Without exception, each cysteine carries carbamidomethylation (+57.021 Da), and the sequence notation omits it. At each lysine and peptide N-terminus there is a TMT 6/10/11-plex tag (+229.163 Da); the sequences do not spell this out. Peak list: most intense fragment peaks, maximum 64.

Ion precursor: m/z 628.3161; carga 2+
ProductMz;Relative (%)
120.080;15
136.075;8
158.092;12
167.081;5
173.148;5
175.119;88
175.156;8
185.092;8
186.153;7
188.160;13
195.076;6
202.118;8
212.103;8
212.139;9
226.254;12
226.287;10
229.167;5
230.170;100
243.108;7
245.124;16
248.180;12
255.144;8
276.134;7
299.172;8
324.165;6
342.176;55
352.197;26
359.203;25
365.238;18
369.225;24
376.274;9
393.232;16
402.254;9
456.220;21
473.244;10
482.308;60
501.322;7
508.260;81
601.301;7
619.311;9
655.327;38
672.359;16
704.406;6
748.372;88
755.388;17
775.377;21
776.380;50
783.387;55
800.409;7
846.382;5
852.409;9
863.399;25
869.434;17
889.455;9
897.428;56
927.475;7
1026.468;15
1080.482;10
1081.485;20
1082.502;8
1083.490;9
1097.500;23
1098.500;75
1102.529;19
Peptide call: YDFQNPSR (99%)
Modifications: only the fixed ones; Calculated monoisotopic mass: 1254.6196 Da; Bond coverage: 6 of 7; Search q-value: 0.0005; Precursor neutral mass: 1254.618 Da; Residues whose order the peaks leave open: P6-S7
Interpreted peaks:
- 120.080: imm F
- 136.075: imm Y
- 158.092: y1-NH3
- 167.081: PS-H2O internal
- 175.119: y1
- 185.092: PS internal
- 212.103: NP internal
- 230.170: tag ion
- 243.108: QN internal
- 245.124: y2-NH3
- 276.134: FQ internal
- 342.176: y3-NH3
- 359.203: y3
- 365.238: a1
- 393.232: b1
- 456.220: y4-NH3
- 473.244: y4
- 508.260: b2
- 601.301: y5
- 619.311: precursor-H2O++
- 655.327: b3
- 748.372: y6
- 755.388: a4
- 783.387: b4
- 863.399: y7
- 869.434: a5
- 897.428: b5

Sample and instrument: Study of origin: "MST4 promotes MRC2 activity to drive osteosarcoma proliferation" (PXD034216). Sample source (organism): Homo sapiens. The sample: strain: SaOS-2; material: osteosarcoma cells; tmt mix: MST4 overexpression and empty vector control, three replicates each. Proteolysis: trypsin. Fragment spectra were generated by HCD and measured on Orbitrap Fusion.